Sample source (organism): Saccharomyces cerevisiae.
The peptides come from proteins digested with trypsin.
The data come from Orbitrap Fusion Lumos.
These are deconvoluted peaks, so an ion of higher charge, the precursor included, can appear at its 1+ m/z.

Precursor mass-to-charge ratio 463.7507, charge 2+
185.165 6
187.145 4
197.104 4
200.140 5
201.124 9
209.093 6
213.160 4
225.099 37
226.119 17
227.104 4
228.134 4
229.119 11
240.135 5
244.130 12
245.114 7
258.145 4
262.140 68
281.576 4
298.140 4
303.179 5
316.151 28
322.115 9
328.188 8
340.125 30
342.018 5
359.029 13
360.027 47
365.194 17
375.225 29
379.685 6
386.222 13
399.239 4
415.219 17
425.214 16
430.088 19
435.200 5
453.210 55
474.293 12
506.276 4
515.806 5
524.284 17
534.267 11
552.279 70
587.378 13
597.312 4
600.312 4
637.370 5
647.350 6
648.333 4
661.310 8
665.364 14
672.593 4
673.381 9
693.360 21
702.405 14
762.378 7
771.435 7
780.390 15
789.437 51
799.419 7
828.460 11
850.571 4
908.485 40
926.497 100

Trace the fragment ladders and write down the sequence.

Precursor (2+) at m/z 463.7507: neutral mass 925.487 Da.

With water plus a proton (19.018) as the starting point, the y ladder from the C-terminus reads:
y2 262.140: +243.122 = a gap, perhaps D + K, or R + S
y3 375.225: +113.085 = L/I
y4 474.293: +99.068 = V
y5 587.378: +113.085 = L/I
y6 702.405: +115.027 = D
y7 789.437: +87.032 = S
Whole peptide (MH+) minus the last y ion: 137.06 = H

b ions in order from the N-terminus, measured from a proton (1.007):
b2 225.099: +224.092 = a gap, perhaps H + S
b3 340.125: +115.026 = D
b4 453.210: +113.085 = L/I
b5 552.279: +99.069 = V
b6 665.364: +113.085 = L/I
b7 780.390: +115.026 = D
MH+ less water exceeds the last b ion by 128.09, corresponding to K

We match the spectrum to HSDIVLDK, calculated mass 925.487 Da. These steps cannot tell L from I.

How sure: 0.99
Fragment ions: {"precursor": 926.50, "b5": 552.28, "y2": 262.14, "b4": 453.21, "y7": 789.44, "b2": 225.10, "b3": 340.13, "y3": 375.23, "internal SDI": 316.15, "internal SDIV": 415.22, "a5": 524.28, "a4": 425.21, "b7": 780.39, "b6": 665.36, "y6": 702.41, "y5": 587.38, "y4": 474.29, "y2-H2O": 244.13, "b5-H2O": 534.27, "internal DI": 229.12, "b3-H2O": 322.12, "internal DI-CO": 201.12, "internal DIV": 328.19, "b7-H2O": 762.38, "y2-NH3": 245.11, "b6-H2O": 647.35, "internal IV-CO": 185.17, "b4-H2O": 435.20, "a6": 637.37, "internal SDI-H2O": 298.14, "a2": 197.10, "internal IV": 213.16}